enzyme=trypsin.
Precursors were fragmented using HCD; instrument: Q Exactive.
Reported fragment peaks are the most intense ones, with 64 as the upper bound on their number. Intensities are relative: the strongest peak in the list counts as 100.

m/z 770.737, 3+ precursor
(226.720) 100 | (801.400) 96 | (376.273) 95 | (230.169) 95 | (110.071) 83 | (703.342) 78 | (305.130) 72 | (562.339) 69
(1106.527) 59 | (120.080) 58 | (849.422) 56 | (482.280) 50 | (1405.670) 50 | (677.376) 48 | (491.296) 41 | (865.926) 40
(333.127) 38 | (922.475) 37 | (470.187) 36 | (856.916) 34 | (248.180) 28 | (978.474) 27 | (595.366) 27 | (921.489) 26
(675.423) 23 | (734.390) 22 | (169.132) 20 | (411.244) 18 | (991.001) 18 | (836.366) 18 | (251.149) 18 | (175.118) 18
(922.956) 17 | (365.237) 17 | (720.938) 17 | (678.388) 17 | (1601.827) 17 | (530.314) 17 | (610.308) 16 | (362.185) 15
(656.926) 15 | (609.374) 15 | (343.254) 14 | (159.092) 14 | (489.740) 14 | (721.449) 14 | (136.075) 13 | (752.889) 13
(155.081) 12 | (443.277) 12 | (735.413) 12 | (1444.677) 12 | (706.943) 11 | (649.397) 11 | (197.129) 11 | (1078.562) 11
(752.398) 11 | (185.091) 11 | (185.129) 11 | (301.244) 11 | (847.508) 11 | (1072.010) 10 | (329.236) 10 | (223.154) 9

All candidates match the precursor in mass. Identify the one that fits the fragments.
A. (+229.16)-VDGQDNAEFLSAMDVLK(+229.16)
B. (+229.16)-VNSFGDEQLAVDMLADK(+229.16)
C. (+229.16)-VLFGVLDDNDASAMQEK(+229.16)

Option B: (+229.16)-VNSFGDEQLAVDMLADK(+229.16). Ion matches (b and y): 3 for A, 13 for B and 3 for C.

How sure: 99%
Explained peaks: y1 at 376.273, y2 at 491.296, y3 at 562.339, y4 at 675.423, y6 at 921.489, b1 at 329.236, b2 at 443.277, b3 at 530.314, b4 at 677.376, b5 at 734.390, b6 at 849.422, b7 at 978.474, b8 at 1106.527, a1 at 301.244, F immonium at 120.080, cleaved tag at 230.169, b4 isotope at 678.388